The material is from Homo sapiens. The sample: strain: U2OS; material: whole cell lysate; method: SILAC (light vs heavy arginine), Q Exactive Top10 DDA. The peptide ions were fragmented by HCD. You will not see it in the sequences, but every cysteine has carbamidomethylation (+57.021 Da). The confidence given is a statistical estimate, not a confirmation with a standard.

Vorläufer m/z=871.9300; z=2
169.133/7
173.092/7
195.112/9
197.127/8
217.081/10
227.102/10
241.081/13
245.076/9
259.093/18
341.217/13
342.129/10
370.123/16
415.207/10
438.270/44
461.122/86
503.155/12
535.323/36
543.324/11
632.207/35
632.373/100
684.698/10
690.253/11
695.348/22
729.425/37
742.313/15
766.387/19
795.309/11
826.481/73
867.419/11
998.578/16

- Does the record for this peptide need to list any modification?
  No.

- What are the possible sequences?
  DEEEEIATPPPPPPPK
Conf.: near certain

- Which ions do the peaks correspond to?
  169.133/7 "unknown"
173.092/7 "internal AT"
195.112/9 "internal PP"
197.127/8 "unknown"
217.081/10 "a2"
227.102/10 "unknown"
241.081/13 "internal EE-H2O"
245.076/9 "b2"
259.093/18 "internal EE"
341.217/13 "y3"
342.129/10 "unknown"
370.123/16 "unknown"
415.207/10 "unknown"
438.270/44 "y4"
461.122/86 "unknown"
503.155/12 "b4"
535.323/36 "y5"
543.324/11 "unknown"
632.207/35 "b5"
632.373/100 "y6"
684.698/10 "unknown"
690.253/11 "unknown"
695.348/22 "unknown"
729.425/37 "y7"
742.313/15 "unknown"
766.387/19 "unknown"
795.309/11 "unknown"
826.481/73 "y8"
867.419/11 "unknown"
998.578/16 "y10"

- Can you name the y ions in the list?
  y3, y4, y5, y6, y7, y8 and y10.

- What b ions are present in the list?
  b2, b4 and b5.

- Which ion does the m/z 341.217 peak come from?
  At m/z 341.217: y3, corresponding to the last 3 residues (PPK), charge 1+.

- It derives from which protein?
  Stress-induced-phosphoprotein 1 (STIP1, P31948), residues 191 to 206.